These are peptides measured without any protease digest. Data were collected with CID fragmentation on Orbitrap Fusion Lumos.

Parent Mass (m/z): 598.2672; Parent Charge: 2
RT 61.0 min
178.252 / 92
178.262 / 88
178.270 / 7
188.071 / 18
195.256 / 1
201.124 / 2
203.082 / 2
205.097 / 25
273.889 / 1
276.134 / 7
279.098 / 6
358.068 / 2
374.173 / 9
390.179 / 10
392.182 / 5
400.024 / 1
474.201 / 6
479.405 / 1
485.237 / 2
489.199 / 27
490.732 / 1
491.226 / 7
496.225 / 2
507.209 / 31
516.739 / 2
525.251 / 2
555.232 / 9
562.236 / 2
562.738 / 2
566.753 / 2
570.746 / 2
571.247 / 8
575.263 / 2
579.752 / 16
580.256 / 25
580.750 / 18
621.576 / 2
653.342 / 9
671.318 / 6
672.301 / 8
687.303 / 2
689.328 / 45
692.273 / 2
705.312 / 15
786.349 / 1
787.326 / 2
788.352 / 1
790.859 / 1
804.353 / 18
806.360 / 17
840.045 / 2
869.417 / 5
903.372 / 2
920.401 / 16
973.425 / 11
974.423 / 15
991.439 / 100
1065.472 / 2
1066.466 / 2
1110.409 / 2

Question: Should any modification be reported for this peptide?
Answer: No, nothing to report.

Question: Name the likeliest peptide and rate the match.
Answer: EVYDPTTNAW
ID confidence: high, 99%
Could also be: none found

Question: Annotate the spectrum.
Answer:
* 201.124 = a2
* 205.097 = y1
* 276.134 = y2
* 279.098 = int. YD
* 374.173 = b3-18
* 390.179 = y3
* 392.182 = b3
* 474.201 = y4-17
* 485.237 = int. PTTNA
* 489.199 = b4-18
* 491.226 = y4
* 507.209 = b4
* 671.318 = y6-18
* 672.301 = y6-17
* 687.303 = b6-18
* 689.328 = y6
* 705.312 = b6
* 786.349 = y7-18
* 787.326 = y7-17
* 788.352 = b7-18
* 804.353 = y7
* 806.360 = b7
* 903.372 = b8-17
* 920.401 = b8
* 973.425 = b9-18
* 991.439 = b9